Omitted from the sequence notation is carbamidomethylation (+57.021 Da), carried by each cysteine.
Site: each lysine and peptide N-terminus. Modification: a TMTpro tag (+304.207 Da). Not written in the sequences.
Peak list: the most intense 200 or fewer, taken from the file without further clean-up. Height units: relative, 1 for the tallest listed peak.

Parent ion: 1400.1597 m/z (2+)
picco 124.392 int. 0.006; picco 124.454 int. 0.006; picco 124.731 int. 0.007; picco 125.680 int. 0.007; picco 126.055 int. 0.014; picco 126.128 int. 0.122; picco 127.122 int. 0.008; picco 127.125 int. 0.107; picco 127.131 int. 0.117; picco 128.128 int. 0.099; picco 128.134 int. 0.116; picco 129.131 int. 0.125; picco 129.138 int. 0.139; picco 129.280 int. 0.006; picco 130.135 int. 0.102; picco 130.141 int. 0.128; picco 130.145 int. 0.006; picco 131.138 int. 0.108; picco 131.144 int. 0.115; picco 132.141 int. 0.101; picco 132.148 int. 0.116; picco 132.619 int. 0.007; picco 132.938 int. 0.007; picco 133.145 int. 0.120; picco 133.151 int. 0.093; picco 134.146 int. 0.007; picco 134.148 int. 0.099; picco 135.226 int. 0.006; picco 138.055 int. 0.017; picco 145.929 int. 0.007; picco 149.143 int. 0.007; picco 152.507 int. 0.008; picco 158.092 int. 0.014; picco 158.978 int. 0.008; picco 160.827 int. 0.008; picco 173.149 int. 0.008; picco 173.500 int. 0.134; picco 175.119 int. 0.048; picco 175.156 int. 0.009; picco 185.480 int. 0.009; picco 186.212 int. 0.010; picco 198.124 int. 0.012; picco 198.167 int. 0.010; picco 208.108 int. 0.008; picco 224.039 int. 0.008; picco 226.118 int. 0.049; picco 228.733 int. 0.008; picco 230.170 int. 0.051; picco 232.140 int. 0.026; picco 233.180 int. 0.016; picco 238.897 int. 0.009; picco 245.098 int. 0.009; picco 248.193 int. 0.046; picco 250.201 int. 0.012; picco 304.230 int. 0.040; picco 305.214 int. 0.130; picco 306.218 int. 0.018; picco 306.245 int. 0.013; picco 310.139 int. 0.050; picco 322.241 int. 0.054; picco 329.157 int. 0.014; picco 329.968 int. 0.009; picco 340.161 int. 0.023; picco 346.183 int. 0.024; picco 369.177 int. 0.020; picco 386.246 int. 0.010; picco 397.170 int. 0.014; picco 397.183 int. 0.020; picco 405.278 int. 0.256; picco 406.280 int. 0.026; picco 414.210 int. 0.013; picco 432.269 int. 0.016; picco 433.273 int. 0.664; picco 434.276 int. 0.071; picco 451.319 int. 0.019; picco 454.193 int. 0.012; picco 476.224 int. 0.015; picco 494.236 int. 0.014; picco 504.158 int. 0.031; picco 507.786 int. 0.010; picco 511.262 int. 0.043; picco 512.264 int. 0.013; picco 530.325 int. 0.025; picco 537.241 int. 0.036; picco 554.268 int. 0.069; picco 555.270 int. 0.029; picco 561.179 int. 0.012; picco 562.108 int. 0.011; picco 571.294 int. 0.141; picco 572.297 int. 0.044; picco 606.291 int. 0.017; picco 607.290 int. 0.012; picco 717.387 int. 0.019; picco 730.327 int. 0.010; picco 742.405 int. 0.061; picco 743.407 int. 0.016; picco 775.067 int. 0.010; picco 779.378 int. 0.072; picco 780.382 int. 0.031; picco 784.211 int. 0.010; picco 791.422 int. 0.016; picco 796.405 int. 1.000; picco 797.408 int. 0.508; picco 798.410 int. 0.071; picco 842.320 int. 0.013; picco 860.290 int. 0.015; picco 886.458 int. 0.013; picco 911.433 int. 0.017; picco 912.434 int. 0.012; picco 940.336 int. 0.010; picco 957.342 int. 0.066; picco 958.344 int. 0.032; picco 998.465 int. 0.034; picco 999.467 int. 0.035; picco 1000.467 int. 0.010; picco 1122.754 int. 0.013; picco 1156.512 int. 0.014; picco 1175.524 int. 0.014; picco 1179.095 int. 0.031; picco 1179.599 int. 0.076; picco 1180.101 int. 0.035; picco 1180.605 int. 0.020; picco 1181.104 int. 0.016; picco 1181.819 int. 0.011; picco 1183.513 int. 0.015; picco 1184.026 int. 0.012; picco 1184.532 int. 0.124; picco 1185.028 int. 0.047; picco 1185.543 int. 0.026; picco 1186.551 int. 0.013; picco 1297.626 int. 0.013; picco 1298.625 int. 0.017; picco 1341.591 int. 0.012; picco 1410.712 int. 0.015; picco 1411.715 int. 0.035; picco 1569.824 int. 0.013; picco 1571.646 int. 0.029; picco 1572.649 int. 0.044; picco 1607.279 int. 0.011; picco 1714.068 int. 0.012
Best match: QPPDSGPMCDLLWSDPQPQNGR
Chance of being right: 0.99
Theoretical neutral mass: 2798.3077 Da; Precursor mass error: -1.0 ppm; Backbone bonds with an ion: 13 of 21; Observed mass: 2798.305 Da
Peak annotations:
tag reporter: 126.128
tag reporter: 127.122
tag reporter: 127.125
tag reporter: 127.131
tag reporter: 128.128
tag reporter: 128.134
tag reporter: 129.131
tag reporter: 129.138
tag reporter: 130.135
tag reporter: 130.141
tag reporter: 130.145
tag reporter: 131.138
tag reporter: 131.144
tag reporter: 132.141
tag reporter: 132.148
tag reporter: 133.145
tag reporter: 133.151
tag reporter: 134.146
tag reporter: 134.148
y1-17: 158.092
y1: 175.119
int PQ-28: 198.124
int PQ: 226.118
y2: 232.140
intact tag: 305.214
intact tag isotope: 306.218
int PPD: 310.139
y3-17: 329.157
int PQN: 340.161
y3: 346.183
int PPDS: 397.170
int PQNG: 397.183
a1: 405.278
a1 isotope: 406.280
b1: 433.273
b1 isotope: 434.276
int PPDSG: 454.193
int PMCD: 504.158
b2: 530.325
y5-17: 554.268
y5-17 isotope: 555.270
y5: 571.294
y5 isotope: 572.297
int PMCDLL: 730.327
b4: 742.405
b4 isotope: 743.407
y7-17: 779.378
y7-17 isotope: 780.382
y7: 796.405
y7 isotope: 797.408
y7 2nd isotope: 798.410
b6: 886.458
y8: 911.433
y8 isotope: 912.434
y9: 998.465
y9 isotope: 999.467
y9 2nd isotope: 1000.467
y21-17(2+): 1175.524
y11: 1297.626
y11 isotope: 1298.625
y12: 1410.712

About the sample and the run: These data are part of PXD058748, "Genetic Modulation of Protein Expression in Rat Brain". Sampled organism(s): Rattus norvegicus. Sample conditions: material: whole brain. The peptides come from proteins digested with trypsin. The measurements used Orbitrap Fusion as the mass spectrometer and HCD for fragmentation.